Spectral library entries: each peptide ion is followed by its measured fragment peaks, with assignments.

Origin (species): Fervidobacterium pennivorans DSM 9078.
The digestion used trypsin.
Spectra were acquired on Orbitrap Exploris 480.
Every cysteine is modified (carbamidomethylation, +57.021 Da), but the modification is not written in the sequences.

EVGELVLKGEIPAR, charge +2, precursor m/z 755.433
129.102	7	?
175.119	17	y1
183.113	4	?
187.071	5	?
197.128	3	?
201.123	100	a2
215.139	11	?
226.533	4	?
226.565	9	?
229.118	77	b2
243.134	9	?
244.129	3	?
274.187	28	?
300.154	4	int(GEL)
330.165	3	?
340.149	9	?
343.207	5	y3
358.160	55	?
397.172	3	b4-18
399.225	3	int(VGEL)
403.229	6	?
415.178	3	b4
456.291	3	y4
461.751	3	?
462.251	4	?
471.240	4	?
510.256	3	b5-18
519.264	7	?
528.266	3	b5
548.345	3	y10^2+
566.290	13	?
575.807	11	?
576.310	13	?
586.269	7	?
631.322	4	?
631.823	9	?
640.327	9	?
640.830	11	?
641.874	3	?
642.357	13	y6
694.387	28	?
697.377	7	?
745.877	3	?
746.422	5	parent-18^2+
746.936	5	?
770.453	11	y7
809.413	27	?
883.532	15	y8
922.496	21	?
923.500	22	?
982.601	10	y9
1019.517	3	?
1020.491	5	?
1037.525	48	?
1038.526	59	?
1040.543	4	?
1095.694	4	y10
1150.606	19	?
1151.610	34	?
1261.639	3	?
1262.630	4	?
1279.649	12	?
1280.653	17	?
1282.712	3	?
Est. probability: 0.90
Other possibilities: EVEGLVLKGEIPAR 0.10

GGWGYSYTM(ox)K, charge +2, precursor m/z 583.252
120.081	5	?
129.102	12	y1-18
130.065	8	?
130.086	2	y1-17
132.081	5	?
136.076	17	Y immonium
143.118	3	?
147.113	7	y1
159.092	100	W immonium
170.060	5	?
173.129	3	?
175.119	4	?
178.053	4	?
187.087	15	?
187.144	36	?
201.123	3	?
215.139	6	?
216.114	3	?
226.118	3	?
226.553	18	?
227.082	3	?
229.099	4	?
229.155	4	?
230.151	4	y2-64
232.111	5	?
244.110	7	?
249.090	3	?
249.161	3	?
253.093	4	?
276.101	11	?
280.112	2	?
283.120	2	b3-18
294.149	9	y2
301.129	4	b3
331.198	5	y3-64
358.152	9	b4
362.148	3	?
366.177	2	?
395.196	9	y3
446.176	12	?
454.690	3	?
476.193	2	?
485.721	2	?
493.221	3	?
494.252	4	?
517.715	3	y8-17^2+
519.273	3	?
531.257	2	?
558.259	6	y4
581.292	10	y5-64
595.254	3	?
645.288	13	y5
701.357	3	?
744.356	11	y6-64
745.349	3	?
765.348	6	?
783.365	2	?
801.374	27	y7-64
808.355	7	y6
811.319	3	?
865.377	23	y7
887.425	21	?
908.385	7	?
951.422	15	?
Est. probability: 0.99

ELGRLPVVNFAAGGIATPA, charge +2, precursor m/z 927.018
120.081	18	F immonium
129.102	38	?
136.076	22	?
147.113	14	?
169.133	39	?
172.072	36	?
175.119	13	?
187.107	87	y2
197.128	67	?
218.059	13	?
226.564	11	?
227.102	11	?
229.093	15	?
240.134	14	?
244.165	12	?
248.161	11	?
288.156	12	y3
298.139	11	?
310.212	25	?
319.197	14	?
381.250	17	?
432.283	10	?
510.295	14	?
536.785	22	?
537.293	11	?
563.326	15	b10^2+
598.848	11	b11^2+
627.275	14	?
641.289	16	?
661.348	21	?
669.824	11	?
677.358	12	?
728.337	11	?
774.439	10	b16-18^2+
776.424	12	?
828.934	10	?
864.535	10	b8
888.479	15	?
923.491	24	?
975.511	19	?
978.574	10	b9
1052.535	37	?
1069.525	10	?
1072.561	100	?
1138.551	11	?
1154.579	14	?
1155.590	16	?
1187.589	43	?
1196.656	12	?
1215.599	67	?
1253.567	16	?
1267.710	13	b12
1300.674	20	?
1343.692	30	?
1366.639	19	?
1381.755	21	b14
1466.842	11	a15
1472.737	24	?
1479.736	19	?
1494.851	10	b15
1543.771	28	?
1565.879	10	b16
1638.928	13	a17
1666.928	19	b17
Est. probability: 0.99

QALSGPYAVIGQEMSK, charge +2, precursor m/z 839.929
120.081	14	?
127.087	8	int(GP-28)
129.066	10	?
129.102	29	y1-18
133.043	16	?
136.076	24	Y immonium
147.113	18	y1
155.082	21	int(GP)
171.076	8	?
172.109	31	a2
173.128	24	int(LS-28)
175.119	11	?
179.049	9	?
182.093	19	b2-18
183.149	25	?
189.088	23	?
200.056	12	?
200.103	40	b2
201.124	16	int(LS)
211.144	10	?
217.082	47	?
218.150	9	?
226.545	100	?
226.575	17	?
229.155	17	?
232.117	15	?
234.146	8	y2
246.128	9	?
263.139	10	?
272.071	11	?
276.102	21	?
296.162	14	b3-17
300.120	13	?
313.188	30	b3
318.134	14	?
365.185	17	y3
382.210	8	b4-18
387.155	14	?
410.202	9	?
445.276	12	?
494.232	11	y4
531.272	16	?
679.306	54	y6
774.366	10	?
792.393	47	y7
802.428	24	?
830.926	18	parent-18^2+
831.412	25	parent-17^2+
891.461	32	y8
915.522	31	?
962.498	28	y9
1014.583	15	?
1077.510	8	?
1078.510	11	?
1079.505	16	?
1125.567	13	y10
1172.658	22	?
1177.563	9	?
1222.615	35	y11
1273.714	11	?
1279.632	25	y12
1366.670	32	y13
1479.743	11	y14
1480.770	9	?
Est. probability: 0.99

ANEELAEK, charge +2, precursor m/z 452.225
127.050	4	?
129.102	66	y1-18
130.087	19	y1-17
136.076	6	?
141.066	7	?
143.118	18	?
147.113	36	y1
159.077	8	?
169.061	7	b2-17
171.113	29	?
172.072	15	?
175.120	8	?
186.088	7	b2
187.145	13	?
197.128	4	?
199.181	4	?
215.139	7	?
226.119	6	?
226.154	11	?
226.553	25	?
240.133	10	?
244.130	12	?
244.166	21	?
254.150	8	?
258.143	11	y2-18
261.156	8	?
272.163	12	?
276.156	14	y2
285.156	6	?
312.147	5	?
347.192	4	y3
357.214	5	?
358.205	16	?
367.208	18	?
369.175	5	?
373.174	5	?
376.184	8	?
386.713	24	?
387.220	4	?
394.239	5	?
395.720	17	?
404.252	24	?
434.742	6	?
443.257	22	?
460.275	8	y4
486.256	5	?
501.266	5	?
504.276	7	?
519.278	36	?
589.319	5	y5
617.361	11	?
626.318	8	?
632.362	27	?
644.323	15	?
660.337	7	?
661.353	4	?
662.338	4	?
718.363	9	y6
733.407	28	?
739.397	4	?
757.403	6	?
772.418	28	?
775.417	5	?
790.431	100	?
Est. probability: 0.99